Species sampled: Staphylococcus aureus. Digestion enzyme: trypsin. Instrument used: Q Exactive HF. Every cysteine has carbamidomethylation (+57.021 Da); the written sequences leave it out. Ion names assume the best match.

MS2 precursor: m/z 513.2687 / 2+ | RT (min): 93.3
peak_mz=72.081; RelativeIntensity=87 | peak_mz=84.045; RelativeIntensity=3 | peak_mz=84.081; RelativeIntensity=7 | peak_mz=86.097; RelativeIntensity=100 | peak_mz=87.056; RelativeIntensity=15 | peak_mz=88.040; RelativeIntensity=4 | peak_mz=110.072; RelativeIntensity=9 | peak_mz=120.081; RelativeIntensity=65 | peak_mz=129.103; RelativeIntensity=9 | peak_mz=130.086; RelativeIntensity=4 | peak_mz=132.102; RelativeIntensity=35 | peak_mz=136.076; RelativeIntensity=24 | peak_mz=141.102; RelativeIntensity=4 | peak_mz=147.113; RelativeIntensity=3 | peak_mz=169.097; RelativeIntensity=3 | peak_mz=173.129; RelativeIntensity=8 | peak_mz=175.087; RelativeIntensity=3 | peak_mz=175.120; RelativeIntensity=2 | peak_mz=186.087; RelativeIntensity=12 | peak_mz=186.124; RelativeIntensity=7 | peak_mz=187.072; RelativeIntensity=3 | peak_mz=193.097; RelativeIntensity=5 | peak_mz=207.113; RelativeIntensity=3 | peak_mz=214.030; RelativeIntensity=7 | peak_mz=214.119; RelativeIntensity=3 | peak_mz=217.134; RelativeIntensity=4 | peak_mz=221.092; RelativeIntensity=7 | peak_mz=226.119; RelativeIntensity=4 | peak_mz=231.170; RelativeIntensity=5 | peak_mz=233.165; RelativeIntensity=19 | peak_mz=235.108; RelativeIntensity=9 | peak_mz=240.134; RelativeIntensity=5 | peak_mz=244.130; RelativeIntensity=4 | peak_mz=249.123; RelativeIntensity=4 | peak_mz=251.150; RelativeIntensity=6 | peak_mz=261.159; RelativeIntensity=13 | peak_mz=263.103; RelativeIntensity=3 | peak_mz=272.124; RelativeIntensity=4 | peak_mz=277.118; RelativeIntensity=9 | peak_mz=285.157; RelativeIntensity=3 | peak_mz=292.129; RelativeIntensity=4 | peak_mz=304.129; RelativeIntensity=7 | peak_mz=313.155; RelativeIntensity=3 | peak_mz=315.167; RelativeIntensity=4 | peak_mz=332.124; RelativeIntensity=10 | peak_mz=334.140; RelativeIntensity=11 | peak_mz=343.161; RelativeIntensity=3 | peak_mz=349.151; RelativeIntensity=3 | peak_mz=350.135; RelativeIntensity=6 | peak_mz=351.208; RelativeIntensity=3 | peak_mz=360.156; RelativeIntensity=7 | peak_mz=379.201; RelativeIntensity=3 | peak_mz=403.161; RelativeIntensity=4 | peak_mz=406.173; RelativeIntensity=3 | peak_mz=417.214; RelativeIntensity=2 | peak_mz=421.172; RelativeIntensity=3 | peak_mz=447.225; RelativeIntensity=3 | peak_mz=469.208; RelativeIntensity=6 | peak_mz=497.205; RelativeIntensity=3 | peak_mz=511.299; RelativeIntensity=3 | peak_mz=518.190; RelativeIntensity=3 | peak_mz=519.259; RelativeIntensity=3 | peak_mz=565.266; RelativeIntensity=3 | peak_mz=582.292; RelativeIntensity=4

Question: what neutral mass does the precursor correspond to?
Result 1024.523 Da; calc: (m/z − 1.00728) × 2.

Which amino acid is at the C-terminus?
Leucine or isoleucine, symbol L/I.

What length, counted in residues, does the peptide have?
Length: 9 residues.

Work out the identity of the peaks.
- 72.081: immonium V
- 84.045: immonium E-H2O
- 86.097: immonium L/I
- 87.056: immonium N
- 120.081: immonium F
- 132.102: y1
- 136.076: immonium Y
- 186.087: internal AN
- 186.124: internal NV-CO
- 187.072: internal EG
- 193.097: internal GY-CO
- 207.113: internal YA-CO
- 214.119: internal NV
- 221.092: internal GY
- 231.170: y2
- 233.165: a2
- 235.108: internal YA
- 249.123: internal FE-CO
- 261.159: b2
- 277.118: internal FE
- 285.157: internal ANV
- 292.129: internal GYA
- 332.124: internal EGY-H2O
- 334.140: internal FEG
- 349.151: internal YAN
- 350.135: internal EGY
- 406.173: internal GYAN
- 421.172: internal EGYA
- 447.225: b4
- 497.205: internal FEGY

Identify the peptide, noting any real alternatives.
- IFEGYANVL | 0.95